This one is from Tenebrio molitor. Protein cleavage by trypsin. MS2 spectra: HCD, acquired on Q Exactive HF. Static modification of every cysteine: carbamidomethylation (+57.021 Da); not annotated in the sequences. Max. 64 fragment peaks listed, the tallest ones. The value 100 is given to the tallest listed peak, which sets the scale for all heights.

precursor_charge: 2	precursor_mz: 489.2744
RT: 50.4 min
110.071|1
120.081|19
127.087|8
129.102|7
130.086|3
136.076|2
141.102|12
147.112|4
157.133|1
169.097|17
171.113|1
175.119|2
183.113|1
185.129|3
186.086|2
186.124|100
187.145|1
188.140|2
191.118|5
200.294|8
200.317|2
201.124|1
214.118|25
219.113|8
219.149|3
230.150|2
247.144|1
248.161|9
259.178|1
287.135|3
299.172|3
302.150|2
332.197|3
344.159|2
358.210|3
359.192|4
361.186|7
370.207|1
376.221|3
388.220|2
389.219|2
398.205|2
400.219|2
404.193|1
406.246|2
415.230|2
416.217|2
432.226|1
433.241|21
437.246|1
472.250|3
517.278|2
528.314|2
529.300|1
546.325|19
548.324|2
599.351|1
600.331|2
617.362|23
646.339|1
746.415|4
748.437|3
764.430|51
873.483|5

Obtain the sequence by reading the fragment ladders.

A neutral mass of 976.534 Da follows from the precursor at m/z 489.2744 with charge 2+.

Start at 19.018 (water plus a proton) and follow the y series from the C-terminus:
y1 147.112: +128.094 = K
y2 248.161: +101.049 = T
y3 376.221: +128.060 = Q
y4 433.241: +57.020 = G
y5 546.325: +113.084 = L/I
y6 617.362: +71.037 = A
y7 764.430: +147.068 = F
Subtracting the last y ion from MH+: 213.11 = maybe G + R, or N + V; order not shown

Stepping through the b ions from the N-terminus, beginning from a proton (1.007):
b2 214.118: +213.111 = maybe G + R, or N + V; order not shown
b3 361.186: +147.068 = F
b4 432.226: +71.040 = A

Together the steps give <213.111>FALGQTK, with each open stretch written as its mass. Any L could be I.

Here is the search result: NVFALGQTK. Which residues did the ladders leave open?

213.111: NV, 213.111 by calculation
Peptide mass: 976.534 Da (calculated).

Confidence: 0.99
Matched peaks:
- a2, 186.124
- y7, 764.430
- b2, 214.118
- y6, 617.362
- y4, 433.241
- y5, 546.325
- imm(F), 120.081
- y2, 248.161
- internal FA, 219.113
- b3, 361.186
- y1-H2O, 129.102
- internal FA-CO, 191.118
- y1, 147.112
- y7-H2O, 746.415
- y3-NH3, 359.192
- internal AL, 185.129
- internal LGQ, 299.172
- y3, 376.221
- y3-H2O, 358.210
- internal FAL, 332.197
- internal VF-CO, 219.149
- y1-NH3, 130.086
- internal GQT, 287.135
- y5-H2O, 528.314
- y2-H2O, 230.150
- internal GQ, 186.086
- y4-NH3, 416.217
- internal LGQT, 400.219
- y4-H2O, 415.230
- b3-NH3, 344.159
- internal FALG, 389.219
- y6-NH3, 600.331
- internal ALGQ, 370.207
- internal LG, 171.113
- y5-NH3, 529.300
- internal AL-CO, 157.133
- y6-H2O, 599.351
- internal VF, 247.144
- b4, 432.226